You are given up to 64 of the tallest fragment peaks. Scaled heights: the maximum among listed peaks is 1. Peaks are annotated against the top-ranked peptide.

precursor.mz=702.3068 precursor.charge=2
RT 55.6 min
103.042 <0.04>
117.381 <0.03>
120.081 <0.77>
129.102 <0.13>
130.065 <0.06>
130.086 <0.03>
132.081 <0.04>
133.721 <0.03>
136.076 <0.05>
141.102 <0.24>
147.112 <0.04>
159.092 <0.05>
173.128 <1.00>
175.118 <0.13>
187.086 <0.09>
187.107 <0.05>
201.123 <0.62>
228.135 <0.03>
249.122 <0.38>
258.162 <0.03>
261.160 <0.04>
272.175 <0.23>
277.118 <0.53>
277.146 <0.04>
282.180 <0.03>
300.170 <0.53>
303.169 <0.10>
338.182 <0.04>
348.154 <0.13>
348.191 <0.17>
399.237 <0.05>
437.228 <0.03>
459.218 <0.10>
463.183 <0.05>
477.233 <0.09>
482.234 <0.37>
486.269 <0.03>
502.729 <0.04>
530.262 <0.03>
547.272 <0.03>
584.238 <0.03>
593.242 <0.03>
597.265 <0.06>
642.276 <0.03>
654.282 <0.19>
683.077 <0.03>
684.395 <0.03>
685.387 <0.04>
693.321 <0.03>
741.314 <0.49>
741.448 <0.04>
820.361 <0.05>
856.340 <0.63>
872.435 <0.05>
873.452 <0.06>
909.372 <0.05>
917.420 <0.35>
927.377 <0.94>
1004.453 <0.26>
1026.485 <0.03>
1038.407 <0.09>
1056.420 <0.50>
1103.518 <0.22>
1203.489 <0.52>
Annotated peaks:
175.12 → y1 +R
338.18 → y2 +Y
482.23 → y4 +GS
597.27 → y5 +D
654.28 → y6 +G
741.31 → y7 +S
856.34 → y8 +D
927.38 → y9 +A
1056.42 → y10 +E
1203.49 → y11 +F
201.12 → b2 +SI
348.19 → b3 +F
477.23 → b4 +E
909.37 → y9-H2O
1038.41 → y10-H2O
593.24 → y11-H2O^2
459.22 → b4-H2O
530.26 → b5-H2O
173.13 → a2
249.12 → internal-FE-CO
261.16 → internal-IF
277.12 → internal-FE
348.15 → internal-FEA
463.18 → internal-FEAD
120.08 → imm(F)
136.08 → imm(Y)
Candidates, best first:
1. SIFEADSGDGSYR: confident
Modifications: none | Calculated monoisotopic mass: 1402.6001 Da | Mass error: -0.7 ppm | Intensity explained: 71% | Organism: Marchantia polymorpha | Order not shown by the fragments: S1-I2, G10-S11

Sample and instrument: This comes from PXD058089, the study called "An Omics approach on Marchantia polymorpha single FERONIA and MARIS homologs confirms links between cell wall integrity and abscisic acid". Organism: Marchantia polymorpha. Sample details: run type: fraction series; material: thallus with rhizoids; pooled conditions: Tak-1, Tak-2, Mpfer-1, Mpmri-1; extract: strong cation exchange fractionation; fraction: SCX fraction 6. The digest was prepared with trypsin. Run on Q Exactive Plus, fragmented with HCD.